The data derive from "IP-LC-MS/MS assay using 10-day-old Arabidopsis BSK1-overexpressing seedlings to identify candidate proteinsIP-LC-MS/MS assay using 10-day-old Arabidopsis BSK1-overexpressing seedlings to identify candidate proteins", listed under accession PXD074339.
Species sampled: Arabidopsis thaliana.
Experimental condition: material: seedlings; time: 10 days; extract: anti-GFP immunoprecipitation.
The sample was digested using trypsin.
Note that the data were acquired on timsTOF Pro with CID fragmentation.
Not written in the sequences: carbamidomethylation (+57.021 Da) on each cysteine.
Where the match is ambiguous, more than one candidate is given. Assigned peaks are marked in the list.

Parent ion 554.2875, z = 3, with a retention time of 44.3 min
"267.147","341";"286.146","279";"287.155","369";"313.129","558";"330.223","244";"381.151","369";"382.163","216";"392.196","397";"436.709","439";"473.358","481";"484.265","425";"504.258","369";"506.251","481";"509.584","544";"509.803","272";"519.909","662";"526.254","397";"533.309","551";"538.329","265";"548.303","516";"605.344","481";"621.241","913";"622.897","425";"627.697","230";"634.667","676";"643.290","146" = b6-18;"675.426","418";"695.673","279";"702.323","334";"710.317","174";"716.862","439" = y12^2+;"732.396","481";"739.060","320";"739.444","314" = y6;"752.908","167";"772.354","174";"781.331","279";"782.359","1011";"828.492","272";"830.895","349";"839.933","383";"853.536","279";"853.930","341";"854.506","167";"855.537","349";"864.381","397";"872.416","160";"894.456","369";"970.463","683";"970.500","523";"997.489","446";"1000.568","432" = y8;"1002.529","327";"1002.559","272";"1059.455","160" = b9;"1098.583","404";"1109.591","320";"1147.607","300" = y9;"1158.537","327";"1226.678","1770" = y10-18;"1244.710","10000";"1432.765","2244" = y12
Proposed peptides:
1. DLGMPFFNHEVVKK | strong, 90%
Monoisotopic mass: 1659.8443 Da | Share of listed intensity explained: 16% | Cleavages seen: 5 of 13 | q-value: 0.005 | Neutral mass: 1659.841 Da | Order not fixed by the main ion series: D1-L2, G3-P5, F7-N8, E10-K14